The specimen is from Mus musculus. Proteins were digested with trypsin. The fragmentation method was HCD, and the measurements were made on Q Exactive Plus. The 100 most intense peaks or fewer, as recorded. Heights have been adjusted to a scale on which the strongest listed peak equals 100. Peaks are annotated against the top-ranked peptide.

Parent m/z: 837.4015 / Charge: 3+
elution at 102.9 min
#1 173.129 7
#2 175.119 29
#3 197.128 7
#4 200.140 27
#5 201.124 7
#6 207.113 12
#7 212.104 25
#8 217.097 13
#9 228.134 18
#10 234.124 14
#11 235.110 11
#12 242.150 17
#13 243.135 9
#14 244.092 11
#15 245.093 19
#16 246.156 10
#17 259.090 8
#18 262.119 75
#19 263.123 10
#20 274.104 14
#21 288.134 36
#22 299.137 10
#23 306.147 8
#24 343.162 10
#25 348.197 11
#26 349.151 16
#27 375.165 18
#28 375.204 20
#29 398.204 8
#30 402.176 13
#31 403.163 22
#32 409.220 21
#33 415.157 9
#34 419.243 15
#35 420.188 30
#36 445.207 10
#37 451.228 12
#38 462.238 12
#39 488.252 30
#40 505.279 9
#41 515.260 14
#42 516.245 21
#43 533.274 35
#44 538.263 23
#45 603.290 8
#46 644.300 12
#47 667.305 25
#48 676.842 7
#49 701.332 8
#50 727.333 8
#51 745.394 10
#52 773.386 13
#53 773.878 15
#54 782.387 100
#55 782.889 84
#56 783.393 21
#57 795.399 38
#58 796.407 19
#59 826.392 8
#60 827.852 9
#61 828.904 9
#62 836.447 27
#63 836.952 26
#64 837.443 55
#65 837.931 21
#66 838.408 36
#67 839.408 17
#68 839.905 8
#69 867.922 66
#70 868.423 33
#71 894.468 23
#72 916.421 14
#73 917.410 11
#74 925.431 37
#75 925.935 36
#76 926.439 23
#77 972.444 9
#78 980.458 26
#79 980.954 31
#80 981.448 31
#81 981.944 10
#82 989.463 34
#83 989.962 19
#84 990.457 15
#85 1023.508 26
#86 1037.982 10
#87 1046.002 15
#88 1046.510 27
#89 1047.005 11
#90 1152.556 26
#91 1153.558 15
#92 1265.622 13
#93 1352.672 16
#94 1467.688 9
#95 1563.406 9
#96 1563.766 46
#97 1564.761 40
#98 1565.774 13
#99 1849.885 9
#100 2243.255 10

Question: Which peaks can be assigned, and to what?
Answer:
- internal SL-CO, 173.129
- y1, 175.119
- internal NL-CO, 200.140
- internal SL, 201.124
- internal SF-CO, 207.113
- internal NP, 212.104
- internal SF-H2O, 217.097
- internal NL, 228.134
- internal FN-CO, 234.124
- internal SF, 235.110
- internal LQ, 242.150
- internal LE, 243.135
- internal QD, 244.092
- y2, 246.156
- internal EE, 259.090
- internal FN, 262.119
- internal FN iso1, 263.123
- b3-H2O, 288.134
- internal PNS, 299.137
- b3, 306.147
- internal SFN, 349.151
- internal FNL, 375.204
- y6++, 398.204
- b4-H2O, 402.176
- b4-NH3, 403.163
- y3, 409.220
- internal QDGN, 415.157
- b4, 420.188
- internal SFNL, 462.238
- a5, 505.279
- b5-H2O, 515.260
- b5-NH3, 516.245
- b5, 533.274
- y4, 538.263
- b6-NH3, 644.300
- y5, 667.305
- y11++, 676.842
- y13-H2O++, 773.386
- y13-NH3++, 773.878
- y13++, 782.387
- y13++ iso1, 782.889
- y13++ iso2, 783.393
- y6, 795.399
- y6 iso1, 796.407
- y15++, 867.922
- y15++ iso1, 868.423
- y7, 894.468
- y16-H2O++, 916.421
- y16++, 925.431
- y16++ iso1, 925.935
- y16++ iso2, 926.439
- y17-H2O++, 980.458
- y17-H2O++ iso1, 980.954
- y17-H2O++ iso2, 981.448
- y17-H2O++ iso3, 981.944
- y17++, 989.463
- y17++ iso1, 989.962
- y17++ iso2, 990.457
- y8, 1023.508
- y18++, 1046.002
- y18++ iso1, 1046.510
- y18++ iso2, 1047.005
- y9, 1152.556
- y9 iso1, 1153.558
- y11, 1352.672
- y13, 1563.766
- y13 iso1, 1564.761
- y13 iso2, 1565.774

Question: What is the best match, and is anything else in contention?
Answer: ASFNLQDGNPNSLEEVKEEYAR
Probability: 0.99

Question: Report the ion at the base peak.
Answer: The annotation at m/z 782.387 is y13++, which stands for the last 13 residues (PNSLEEVKEEYAR), charge 2+.

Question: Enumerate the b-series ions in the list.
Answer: b3, b4 and b5.

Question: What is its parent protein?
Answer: Stimulated by retinoic acid gene 8 protein (Stra8, P70278), residues 90 to 111.

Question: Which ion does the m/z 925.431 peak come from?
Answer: Ion: y16++. m/z: 925.431. Corresponds to the last 16 residues (DGNPNSLEEVKEEYAR), charge 2+.